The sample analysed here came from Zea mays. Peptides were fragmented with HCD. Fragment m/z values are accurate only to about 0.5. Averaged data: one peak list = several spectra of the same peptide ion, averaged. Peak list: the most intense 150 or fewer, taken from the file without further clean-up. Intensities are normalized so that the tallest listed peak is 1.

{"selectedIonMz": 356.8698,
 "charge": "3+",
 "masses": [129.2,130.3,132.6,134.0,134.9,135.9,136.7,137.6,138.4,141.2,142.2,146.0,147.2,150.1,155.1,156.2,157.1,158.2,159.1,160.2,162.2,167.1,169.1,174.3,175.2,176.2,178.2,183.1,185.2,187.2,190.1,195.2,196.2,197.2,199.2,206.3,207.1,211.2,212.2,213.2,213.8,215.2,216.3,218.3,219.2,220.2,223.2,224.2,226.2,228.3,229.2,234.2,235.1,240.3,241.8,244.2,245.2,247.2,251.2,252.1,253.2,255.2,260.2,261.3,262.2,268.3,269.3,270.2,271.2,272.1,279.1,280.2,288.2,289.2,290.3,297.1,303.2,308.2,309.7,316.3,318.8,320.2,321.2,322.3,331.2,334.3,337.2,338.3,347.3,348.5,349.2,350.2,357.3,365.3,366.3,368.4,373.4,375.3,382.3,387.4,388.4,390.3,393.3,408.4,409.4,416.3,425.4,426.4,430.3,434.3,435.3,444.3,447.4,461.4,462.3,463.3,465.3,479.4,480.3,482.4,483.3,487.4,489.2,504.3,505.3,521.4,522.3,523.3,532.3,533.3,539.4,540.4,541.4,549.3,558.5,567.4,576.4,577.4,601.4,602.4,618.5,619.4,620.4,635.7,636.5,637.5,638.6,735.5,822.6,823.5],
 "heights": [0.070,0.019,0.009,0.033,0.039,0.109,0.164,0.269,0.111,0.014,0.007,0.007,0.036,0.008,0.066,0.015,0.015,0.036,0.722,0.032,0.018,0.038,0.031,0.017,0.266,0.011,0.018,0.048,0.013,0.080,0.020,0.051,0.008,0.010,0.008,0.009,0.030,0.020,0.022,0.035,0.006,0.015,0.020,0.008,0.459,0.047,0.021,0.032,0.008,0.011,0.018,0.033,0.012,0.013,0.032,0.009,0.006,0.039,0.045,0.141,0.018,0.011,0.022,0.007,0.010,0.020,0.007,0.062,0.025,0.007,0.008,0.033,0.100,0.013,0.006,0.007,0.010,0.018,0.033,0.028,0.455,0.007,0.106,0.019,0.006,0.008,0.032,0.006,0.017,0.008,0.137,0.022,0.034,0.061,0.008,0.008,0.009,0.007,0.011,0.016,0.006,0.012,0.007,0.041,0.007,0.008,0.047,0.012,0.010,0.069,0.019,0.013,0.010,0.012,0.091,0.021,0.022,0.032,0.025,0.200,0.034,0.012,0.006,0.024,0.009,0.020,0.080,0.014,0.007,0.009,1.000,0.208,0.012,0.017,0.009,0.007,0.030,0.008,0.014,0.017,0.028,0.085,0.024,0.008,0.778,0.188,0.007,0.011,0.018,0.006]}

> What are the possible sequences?
FVSVPGGHLR
Conf.: high, 99%

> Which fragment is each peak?
- 158.2: y1-NH3
- 175.2: y1
- 219.2: a2
- 247.2: b2
- 288.2: y2
- 318.8: y6++
- 425.4: y3
- 426.4: y3 M+1
- 465.3: y4-NH3
- 482.4: y4
- 483.3: y4 M+1
- 539.4: y5
- 540.4: y5 M+1
- 619.4: y6-NH3
- 620.4: y6-NH3 M+1
- 636.5: y6
- 637.5: y6 M+1

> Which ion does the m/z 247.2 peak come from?
The peak at m/z 247.2 is assigned to b2, which represents the first 2 residues (FV), charge 1+.

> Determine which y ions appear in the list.
y1, y2, y3, y4, y5 and y6.

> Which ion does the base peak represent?
The ion y5 accounts for m/z 539.4: the last 5 residues (GGHLR), charge 1+.